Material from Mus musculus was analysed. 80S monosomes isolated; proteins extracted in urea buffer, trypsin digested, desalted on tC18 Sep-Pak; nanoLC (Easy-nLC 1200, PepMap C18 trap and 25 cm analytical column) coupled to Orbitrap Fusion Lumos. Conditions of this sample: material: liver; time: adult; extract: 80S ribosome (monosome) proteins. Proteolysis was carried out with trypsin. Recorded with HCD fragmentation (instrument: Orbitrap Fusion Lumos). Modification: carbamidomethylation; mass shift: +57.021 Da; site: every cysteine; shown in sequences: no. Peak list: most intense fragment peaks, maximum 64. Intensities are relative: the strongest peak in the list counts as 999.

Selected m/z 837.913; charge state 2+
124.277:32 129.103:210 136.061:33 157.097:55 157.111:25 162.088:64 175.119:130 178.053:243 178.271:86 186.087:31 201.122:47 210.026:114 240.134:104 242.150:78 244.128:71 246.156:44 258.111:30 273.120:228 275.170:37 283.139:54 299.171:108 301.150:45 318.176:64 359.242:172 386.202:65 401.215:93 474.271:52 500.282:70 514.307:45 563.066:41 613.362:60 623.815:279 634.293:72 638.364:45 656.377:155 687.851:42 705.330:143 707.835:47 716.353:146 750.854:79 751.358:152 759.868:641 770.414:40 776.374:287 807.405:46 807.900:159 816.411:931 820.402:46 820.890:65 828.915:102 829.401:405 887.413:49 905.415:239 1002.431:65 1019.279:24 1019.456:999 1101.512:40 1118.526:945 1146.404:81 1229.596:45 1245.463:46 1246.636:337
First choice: (+43.01)-ISGQKVNEAACDIAR
Certainty: fairly high
Molecular formula: C67H115N23O25S | Explained intensity: 70% | Bond coverage: 14 of 14 | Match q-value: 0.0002 | Precursor neutral mass: 1673.811 Da | Order taken from the database: none
Fragment annotation:
129.103,a1+
157.097,b1+
175.119,y1+
186.087,internal GQ
244.128,b2+
246.156,y2+
273.120,internal SGQ
283.139,b3-H2O+
301.150,b3+
359.242,y3+
401.215,internal SGQK
474.271,y4+
623.815,y11++
634.293,y5+
638.364,b6-H2O+
656.377,b6+
687.851,y12++
705.330,y6+
707.835,y13-NH3++
716.353,y13++
750.854,b14++
751.358,y14-NH3++
759.868,y14++
770.414,b7+
776.374,y7+
828.915,prec-H2O++
829.401,prec-NH3++
887.413,y8-H2O+
905.415,y8+
1002.431,y9-NH3+
1019.456,y9+
1101.512,y10-NH3+
1118.526,y10+
1229.596,y11-NH3+
1246.636,y11+